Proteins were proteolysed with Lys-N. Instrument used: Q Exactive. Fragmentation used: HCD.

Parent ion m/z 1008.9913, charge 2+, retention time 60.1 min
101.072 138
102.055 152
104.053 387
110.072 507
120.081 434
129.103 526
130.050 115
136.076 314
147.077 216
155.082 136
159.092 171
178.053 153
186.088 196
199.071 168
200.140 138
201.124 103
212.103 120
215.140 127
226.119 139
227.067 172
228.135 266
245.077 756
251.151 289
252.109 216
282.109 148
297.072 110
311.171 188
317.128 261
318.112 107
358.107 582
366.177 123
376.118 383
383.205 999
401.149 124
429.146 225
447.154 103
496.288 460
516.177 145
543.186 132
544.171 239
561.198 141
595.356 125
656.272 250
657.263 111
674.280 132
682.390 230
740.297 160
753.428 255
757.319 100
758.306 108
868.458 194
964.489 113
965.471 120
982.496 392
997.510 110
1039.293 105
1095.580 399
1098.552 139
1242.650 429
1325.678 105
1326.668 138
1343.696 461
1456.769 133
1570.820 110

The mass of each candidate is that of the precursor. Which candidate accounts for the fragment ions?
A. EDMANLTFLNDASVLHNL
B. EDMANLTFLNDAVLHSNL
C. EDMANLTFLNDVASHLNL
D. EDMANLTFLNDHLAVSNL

Answer: A (EDMANLTFLNDASVLHNL).

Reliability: confident
Peak assignments: y3+ at 383.205, b2+ at 245.077, b3-H2O+ at 358.107, imm. H at 110.072, y12+ at 1343.696, y4+ at 496.288, imm. F at 120.081, y11+ at 1242.650, y10+ at 1095.580, y9+ at 982.496, imm. M at 104.053, b3+ at 376.118, LH internal at 251.151, y2-H2O+ at 228.135, MAN internal at 317.128, y7+ at 753.428, b6-H2O+ at 656.272, b5-NH3+ at 544.171, y6+ at 682.390, b4-H2O+ at 429.146, HN internal at 252.109, AN internal at 186.088, y8+ at 868.458, b2-H2O+ at 227.067, a1+ at 102.055, b5+ at 561.198, y12-NH3+ at 1326.668, y13+ at 1456.769, b6+ at 674.280, b5-H2O+ at 543.186, LT internal at 215.140, y5+ at 595.356, y3-NH3+ at 366.177, y9-NH3+ at 965.471, y9-H2O+ at 964.489, y14+ at 1570.820, b7-NH3+ at 758.306, DMA internal at 318.112, y12-H2O+ at 1325.678, b4+ at 447.154, b7-H2O+ at 757.319